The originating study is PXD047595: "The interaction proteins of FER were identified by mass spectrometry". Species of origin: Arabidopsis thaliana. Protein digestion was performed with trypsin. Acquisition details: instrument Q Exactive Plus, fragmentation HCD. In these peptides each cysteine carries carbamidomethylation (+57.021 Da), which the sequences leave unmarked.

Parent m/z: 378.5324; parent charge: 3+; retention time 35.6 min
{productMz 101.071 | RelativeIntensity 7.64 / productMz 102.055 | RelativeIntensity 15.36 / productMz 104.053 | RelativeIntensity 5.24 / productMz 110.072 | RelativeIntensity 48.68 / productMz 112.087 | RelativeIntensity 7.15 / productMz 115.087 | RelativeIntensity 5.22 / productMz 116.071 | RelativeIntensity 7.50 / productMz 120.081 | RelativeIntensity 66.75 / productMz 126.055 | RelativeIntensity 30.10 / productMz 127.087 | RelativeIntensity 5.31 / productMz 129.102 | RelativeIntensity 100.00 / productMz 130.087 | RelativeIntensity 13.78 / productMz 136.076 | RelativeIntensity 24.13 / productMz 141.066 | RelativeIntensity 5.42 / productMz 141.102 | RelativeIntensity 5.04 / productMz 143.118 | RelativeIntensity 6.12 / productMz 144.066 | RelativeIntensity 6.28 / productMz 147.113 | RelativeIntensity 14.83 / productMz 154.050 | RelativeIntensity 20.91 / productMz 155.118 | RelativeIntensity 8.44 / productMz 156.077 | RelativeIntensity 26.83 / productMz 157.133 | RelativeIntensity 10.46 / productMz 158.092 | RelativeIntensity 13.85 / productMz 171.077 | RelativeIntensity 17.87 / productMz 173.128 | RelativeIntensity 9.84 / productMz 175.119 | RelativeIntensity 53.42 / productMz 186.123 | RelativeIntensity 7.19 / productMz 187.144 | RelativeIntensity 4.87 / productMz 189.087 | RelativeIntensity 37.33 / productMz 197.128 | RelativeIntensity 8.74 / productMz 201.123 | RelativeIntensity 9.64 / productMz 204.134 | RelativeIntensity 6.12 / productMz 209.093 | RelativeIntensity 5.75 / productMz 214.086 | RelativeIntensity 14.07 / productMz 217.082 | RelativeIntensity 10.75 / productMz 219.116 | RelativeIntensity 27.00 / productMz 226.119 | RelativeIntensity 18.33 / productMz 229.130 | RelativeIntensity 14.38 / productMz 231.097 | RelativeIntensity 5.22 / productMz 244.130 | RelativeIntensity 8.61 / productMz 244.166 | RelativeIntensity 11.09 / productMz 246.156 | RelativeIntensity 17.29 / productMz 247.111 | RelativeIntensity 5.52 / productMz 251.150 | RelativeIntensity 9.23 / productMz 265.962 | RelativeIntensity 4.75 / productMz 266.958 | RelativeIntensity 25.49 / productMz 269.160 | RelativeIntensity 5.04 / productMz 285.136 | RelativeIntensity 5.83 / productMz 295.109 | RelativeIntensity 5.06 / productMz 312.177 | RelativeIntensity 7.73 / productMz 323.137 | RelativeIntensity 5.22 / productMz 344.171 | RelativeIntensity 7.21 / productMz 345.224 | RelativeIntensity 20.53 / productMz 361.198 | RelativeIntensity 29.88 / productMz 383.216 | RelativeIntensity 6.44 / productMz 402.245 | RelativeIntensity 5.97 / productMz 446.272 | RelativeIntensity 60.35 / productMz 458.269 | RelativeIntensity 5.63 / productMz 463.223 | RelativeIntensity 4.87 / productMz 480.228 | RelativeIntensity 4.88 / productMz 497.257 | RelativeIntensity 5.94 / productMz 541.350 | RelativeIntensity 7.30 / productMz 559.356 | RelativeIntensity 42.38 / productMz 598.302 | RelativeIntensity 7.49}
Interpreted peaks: 175.119 (y1 +R) | 246.156 (y2 +A) | 345.224 (y3 +V) | 446.272 (y4 +T) | 559.356 (y5 +L) | 217.082 (b2 +SE) | 158.092 (y1-NH3) | 229.130 (y2-NH3) | 541.350 (y5-H2O) | 189.087 (a2) | 102.055 (imm. E) | 112.087 (imm. R-NH3)
Peptide candidates: {"SEDDKLTVAR": "99%"}
Formula: C46H80N14O19 | Theoretical neutral mass: 1132.5724 Da | Precursor mass error: +2.6 ppm | Explained intensity: 29% | Bond coverage: 6 of 9 | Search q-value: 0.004 | Measured neutral mass: 1132.575 Da